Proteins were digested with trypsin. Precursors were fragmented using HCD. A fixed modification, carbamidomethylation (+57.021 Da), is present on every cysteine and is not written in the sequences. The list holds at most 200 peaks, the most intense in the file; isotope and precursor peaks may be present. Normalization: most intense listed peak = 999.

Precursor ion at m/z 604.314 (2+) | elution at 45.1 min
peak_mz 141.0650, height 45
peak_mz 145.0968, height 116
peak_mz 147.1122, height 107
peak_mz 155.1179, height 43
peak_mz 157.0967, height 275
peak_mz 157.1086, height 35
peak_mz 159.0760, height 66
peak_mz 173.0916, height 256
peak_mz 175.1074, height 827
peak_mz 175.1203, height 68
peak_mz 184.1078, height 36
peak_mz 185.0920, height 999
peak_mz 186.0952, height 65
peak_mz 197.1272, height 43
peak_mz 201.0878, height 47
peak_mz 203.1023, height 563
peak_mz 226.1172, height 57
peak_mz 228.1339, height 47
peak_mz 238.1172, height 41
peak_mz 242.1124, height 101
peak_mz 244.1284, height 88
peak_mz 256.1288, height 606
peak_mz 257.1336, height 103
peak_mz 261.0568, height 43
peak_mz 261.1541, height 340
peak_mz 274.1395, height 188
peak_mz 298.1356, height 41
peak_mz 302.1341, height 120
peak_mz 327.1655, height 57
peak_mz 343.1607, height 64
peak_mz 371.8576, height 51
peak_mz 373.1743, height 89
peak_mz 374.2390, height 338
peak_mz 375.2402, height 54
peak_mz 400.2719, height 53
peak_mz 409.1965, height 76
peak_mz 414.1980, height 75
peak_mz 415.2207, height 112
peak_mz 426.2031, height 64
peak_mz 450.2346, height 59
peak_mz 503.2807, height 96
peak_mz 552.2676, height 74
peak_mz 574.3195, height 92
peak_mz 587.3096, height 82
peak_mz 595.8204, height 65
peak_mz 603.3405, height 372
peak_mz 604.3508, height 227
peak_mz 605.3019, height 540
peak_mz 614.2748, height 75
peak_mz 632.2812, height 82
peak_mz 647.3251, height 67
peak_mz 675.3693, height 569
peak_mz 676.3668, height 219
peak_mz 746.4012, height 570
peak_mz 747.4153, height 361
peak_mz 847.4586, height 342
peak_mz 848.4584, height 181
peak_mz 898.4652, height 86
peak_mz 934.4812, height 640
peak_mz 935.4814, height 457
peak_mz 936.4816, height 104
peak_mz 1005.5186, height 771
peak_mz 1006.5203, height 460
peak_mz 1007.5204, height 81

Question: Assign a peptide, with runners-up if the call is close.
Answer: TTASTATAEINK
Conf.: almost certain

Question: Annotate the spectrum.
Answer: b2-18 at 185.0920, a2 at 175.1074, y10 at 1005.5186, y9 at 934.4812, b3-18 at 256.1288, y7 at 746.4012, y6 at 675.3693, b2 at 203.1023, y10+i at 1006.5203, y9+i at 935.4814, y8 at 847.4586, y2 at 261.1541, y3 at 374.2390, int TA at 173.0916, y6+i at 676.3668, b3 at 274.1395, y8+i at 848.4584, int TAE at 302.1341, int TA-28 at 145.0968, y8-18^2 at 415.2207, y1 at 147.1122, y9+2i at 936.4816, b3-18+i at 257.1336, y4 at 503.2807, y5 at 574.3195, y2-17 at 244.1284, y10+2i at 1007.5204, int AS at 159.0760, b2-18+i at 186.0952, b4-18 at 343.1607, y3+i at 375.2402, int AE at 201.0878, int IN at 228.1339, int AS-18 at 141.0650

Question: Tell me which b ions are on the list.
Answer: b2 and b3.

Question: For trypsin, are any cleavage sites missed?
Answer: None present.

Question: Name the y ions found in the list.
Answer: y1, y2, y3, y4, y5, y6, y7, y8, y9 and y10.

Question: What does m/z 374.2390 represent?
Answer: m/z 374.2390 = y3; the last 3 residues (INK), charge 1+.